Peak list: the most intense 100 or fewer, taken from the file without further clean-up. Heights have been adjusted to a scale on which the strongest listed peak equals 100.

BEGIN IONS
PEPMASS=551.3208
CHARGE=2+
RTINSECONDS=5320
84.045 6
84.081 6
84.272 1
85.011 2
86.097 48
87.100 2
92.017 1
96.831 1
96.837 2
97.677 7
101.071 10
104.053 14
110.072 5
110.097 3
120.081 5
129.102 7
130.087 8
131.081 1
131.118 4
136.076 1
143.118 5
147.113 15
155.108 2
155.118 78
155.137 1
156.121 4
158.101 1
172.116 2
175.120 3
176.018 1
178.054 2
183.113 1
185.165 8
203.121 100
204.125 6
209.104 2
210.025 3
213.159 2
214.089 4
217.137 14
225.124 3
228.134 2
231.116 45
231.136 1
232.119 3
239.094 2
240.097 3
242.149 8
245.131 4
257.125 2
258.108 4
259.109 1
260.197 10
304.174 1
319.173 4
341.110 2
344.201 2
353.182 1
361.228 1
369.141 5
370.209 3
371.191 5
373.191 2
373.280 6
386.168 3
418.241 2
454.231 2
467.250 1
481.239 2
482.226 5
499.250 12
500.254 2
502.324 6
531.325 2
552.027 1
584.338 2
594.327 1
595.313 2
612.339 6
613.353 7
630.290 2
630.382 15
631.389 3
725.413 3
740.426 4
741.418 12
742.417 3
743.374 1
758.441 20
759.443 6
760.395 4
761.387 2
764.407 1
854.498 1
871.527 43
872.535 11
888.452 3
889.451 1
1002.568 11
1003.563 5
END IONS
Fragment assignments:
y(1) 147.113
y(2) 260.197
y(3) 373.280
y(4) 502.324
y(5) 630.382
y(6) 758.441
y(7) 871.527
y(8) 1002.568
b(2) 231.116
b(3) 344.201
y(1)-H2O 129.102
y(1)-NH3 130.087
y(5)-NH3 613.353
y(6)-H2O 740.426
y(6)-NH3 741.418
y(7)-NH3 854.498
a(2) 203.121
internal ML-CO 217.137
internal QE-H2O 240.097
internal LQ 242.149
internal ML 245.131
internal QQ 257.125
internal QE 258.108
internal QEI-H2O 353.182
internal LQQ 370.209
internal QEI 371.191
internal MLQ 373.191
internal QQE 386.168
internal LQQE 499.250
Imm-E-H2O 84.045
Imm-K-NH3 84.081
Imm-L/I 86.097
Imm-Q 101.071
Imm-M 104.053
Imm-L/I 13C 87.100
a(2) 13C 204.125
b(2) 13C 232.119
internal QE 13C 259.109
internal LQQE 13C 500.254
y(5) 13C 631.389
y(6)-NH3 13C 742.417
y(6) 13C 759.443
y(7) 13C 872.535
y(8) 13C 1003.563
Peptide candidates: {"VMLQQEILK": "firm"}
Modified residues: none
Molecular formula: C49H88N12O14S
Calculated mass: 1100.6264 Da
Precursor error: +0.6 ppm
Cleavages seen: 8 of 8
Protein match: Uncharacterized protein (LtaPh_3032500, A0A640KPI4)
Organism: Leishmania tarentolae
Precursor neutral mass: 1100.627 Da
Residues the ladder does not order: none

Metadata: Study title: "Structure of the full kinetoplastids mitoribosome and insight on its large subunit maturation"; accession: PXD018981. Species listed for the study: Leishmania tarentolae and Trypanosoma cruzi cruzi. Proteins precipitated in cold ammonium acetate/methanol, digested with trypsin, analysed by nanoLC-MS/MS on a Q Exactive Plus with EASY-nanoLC 1000, label-free. Protease: trypsin. The method of fragmentation was HCD.